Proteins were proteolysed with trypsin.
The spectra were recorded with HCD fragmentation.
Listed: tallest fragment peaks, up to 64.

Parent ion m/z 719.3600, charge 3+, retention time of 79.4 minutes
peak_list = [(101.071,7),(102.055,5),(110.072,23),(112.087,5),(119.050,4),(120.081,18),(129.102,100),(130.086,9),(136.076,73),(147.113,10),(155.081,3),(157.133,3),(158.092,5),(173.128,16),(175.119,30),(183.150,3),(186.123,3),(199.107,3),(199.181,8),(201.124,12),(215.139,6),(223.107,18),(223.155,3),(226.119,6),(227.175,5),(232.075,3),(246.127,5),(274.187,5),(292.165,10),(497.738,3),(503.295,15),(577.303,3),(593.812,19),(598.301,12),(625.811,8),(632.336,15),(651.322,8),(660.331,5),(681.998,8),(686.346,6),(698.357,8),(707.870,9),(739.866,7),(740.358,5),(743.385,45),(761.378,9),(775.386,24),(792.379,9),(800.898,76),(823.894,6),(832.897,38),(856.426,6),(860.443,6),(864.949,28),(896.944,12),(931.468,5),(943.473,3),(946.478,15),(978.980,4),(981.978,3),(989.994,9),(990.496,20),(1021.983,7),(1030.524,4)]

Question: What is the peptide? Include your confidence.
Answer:
1) ISYKDALDRSM(ox)VEEGTGLR [99%]

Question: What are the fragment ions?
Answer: Imm-E = 102.055, Imm-R-NH3 = 112.087, Imm-Y = 136.076, y1-NH3 = 158.092, a2 = 173.128, y1 = 175.119, b2 = 201.124, y5 = 503.295, y11-CH4SO++ = 593.812, y16+++ = 598.301, y11++ = 625.811, y6 = 632.336, b6-H2O = 660.331, b12++ = 698.357, y13-CH4SO++ = 707.870, y13++ = 739.866, y14-CH4SO++ = 743.385, y7 = 761.378, y14++ = 775.386, y15-CH4SO++ = 800.898, y15-H2O++ = 823.894, y15++ = 832.897, y8 = 860.443, y16-CH4SO++ = 864.949, y16++ = 896.944, y18-CH4SO++ = 989.994, y18-CH4SO++ isotope = 990.496, y18++ = 1021.983